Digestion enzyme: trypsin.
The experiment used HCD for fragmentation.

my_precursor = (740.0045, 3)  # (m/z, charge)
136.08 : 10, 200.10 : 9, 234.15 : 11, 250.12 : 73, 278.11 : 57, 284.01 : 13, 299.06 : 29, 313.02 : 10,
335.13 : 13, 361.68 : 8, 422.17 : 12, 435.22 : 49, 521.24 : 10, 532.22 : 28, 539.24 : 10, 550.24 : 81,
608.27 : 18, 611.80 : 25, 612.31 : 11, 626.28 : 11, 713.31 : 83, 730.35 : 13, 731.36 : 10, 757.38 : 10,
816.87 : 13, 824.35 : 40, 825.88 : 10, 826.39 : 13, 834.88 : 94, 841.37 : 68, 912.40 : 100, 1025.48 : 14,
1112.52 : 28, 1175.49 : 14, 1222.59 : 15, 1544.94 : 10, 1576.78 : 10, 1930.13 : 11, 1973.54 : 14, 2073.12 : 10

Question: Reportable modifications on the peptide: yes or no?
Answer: None.

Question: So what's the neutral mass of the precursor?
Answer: Evaluating 3 × (m/z − 1.00728) gives 2216.992 Da.

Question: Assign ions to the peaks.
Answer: 234.15 y_2 +SK; 435.22 y_4 +SN; 550.24 y_5 +D; 713.31 y_6 +Y; 841.37 y_7 +Q; 912.40 y_8 +A; 1025.48 y_9 +L; 1112.52 y_10 +S; 834.88 y_16++; 278.11 b_2 +NY; 335.13 b_3 +G; 422.17 b_4 +S; 824.35 y_7-NH3; 825.88 y_16-H2O++; 532.22 b_5-H2O; 1175.49 b_12-H2O; 250.12 a_2; 200.10 internal AQ; 136.08 imm Y

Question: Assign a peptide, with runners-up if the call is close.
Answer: NYGSQPPSSSTSLAQYDSNSK, probability 99%